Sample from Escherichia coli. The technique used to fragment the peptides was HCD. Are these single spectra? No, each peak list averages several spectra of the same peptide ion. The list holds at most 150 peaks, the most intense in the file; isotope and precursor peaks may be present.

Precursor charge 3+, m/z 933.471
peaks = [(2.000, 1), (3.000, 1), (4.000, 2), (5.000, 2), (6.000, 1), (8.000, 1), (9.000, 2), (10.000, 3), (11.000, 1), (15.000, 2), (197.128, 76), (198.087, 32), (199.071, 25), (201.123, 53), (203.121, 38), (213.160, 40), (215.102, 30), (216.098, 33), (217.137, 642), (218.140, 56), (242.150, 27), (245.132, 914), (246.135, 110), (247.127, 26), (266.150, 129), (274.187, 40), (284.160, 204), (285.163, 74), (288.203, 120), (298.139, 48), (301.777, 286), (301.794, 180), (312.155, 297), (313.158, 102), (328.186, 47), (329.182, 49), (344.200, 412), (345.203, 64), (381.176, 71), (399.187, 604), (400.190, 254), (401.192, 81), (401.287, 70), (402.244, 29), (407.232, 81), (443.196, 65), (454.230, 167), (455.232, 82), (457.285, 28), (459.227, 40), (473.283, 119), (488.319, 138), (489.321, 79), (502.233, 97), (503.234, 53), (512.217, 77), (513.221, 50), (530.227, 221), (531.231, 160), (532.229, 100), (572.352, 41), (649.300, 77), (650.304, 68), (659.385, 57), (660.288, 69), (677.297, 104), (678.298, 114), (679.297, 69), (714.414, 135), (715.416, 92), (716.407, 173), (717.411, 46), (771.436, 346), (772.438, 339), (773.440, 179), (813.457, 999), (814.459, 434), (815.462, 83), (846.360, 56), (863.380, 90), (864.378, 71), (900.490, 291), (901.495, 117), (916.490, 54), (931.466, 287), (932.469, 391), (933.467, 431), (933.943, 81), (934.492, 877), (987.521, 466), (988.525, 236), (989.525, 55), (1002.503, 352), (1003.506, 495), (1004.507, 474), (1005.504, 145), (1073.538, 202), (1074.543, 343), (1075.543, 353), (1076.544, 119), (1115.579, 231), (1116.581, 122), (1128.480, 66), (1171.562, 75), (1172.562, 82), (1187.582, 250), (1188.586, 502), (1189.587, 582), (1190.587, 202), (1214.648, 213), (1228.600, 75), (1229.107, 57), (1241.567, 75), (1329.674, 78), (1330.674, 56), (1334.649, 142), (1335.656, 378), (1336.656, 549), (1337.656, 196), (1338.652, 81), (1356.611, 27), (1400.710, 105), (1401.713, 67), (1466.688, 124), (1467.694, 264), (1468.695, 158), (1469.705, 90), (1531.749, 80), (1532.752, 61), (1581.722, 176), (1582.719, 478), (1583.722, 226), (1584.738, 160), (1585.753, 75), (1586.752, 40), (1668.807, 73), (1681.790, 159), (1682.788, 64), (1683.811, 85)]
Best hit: LMVIDSIQVMHMADVQSSPGSVAQVR (high)
PTMs: none; Matched intensity: 33%; Backbone bonds with an ion: 18 of 25; Organism: Escherichia coli
Peak identities: y8 = 813.457; b2 = 245.132; a2 = 217.137; y10 = 987.521; y8 13C = 814.459; precursor^3 = 933.467; b3 = 344.200; b8 = 900.490; y10 13C = 988.525; y11 = 1115.579; y12 = 1214.648; y7 = 716.407; y25-17^2 = 1334.649; y11 13C = 1116.581; y4 = 473.283; b8 13C = 901.495; b2 13C = 246.135; y14 = 1400.710; b15 = 1683.811; y8 13C2 = 815.462; y8^2 = 407.232; y15 = 1531.749; y13 = 1329.674; y22^2 = 1171.562; y16 = 1668.807; y14 13C = 1401.713; b3 13C = 345.203; y15 13C = 1532.752; y6 = 659.385; y13 13C = 1330.674; a2 13C = 218.140; y10 13C2 = 989.525; int. SIQ = 329.182; int. VID = 328.186; y7 13C = 717.411; y5 = 572.352; int. MVID = 459.227; y2 = 274.187; y3 = 402.244; b4 = 457.285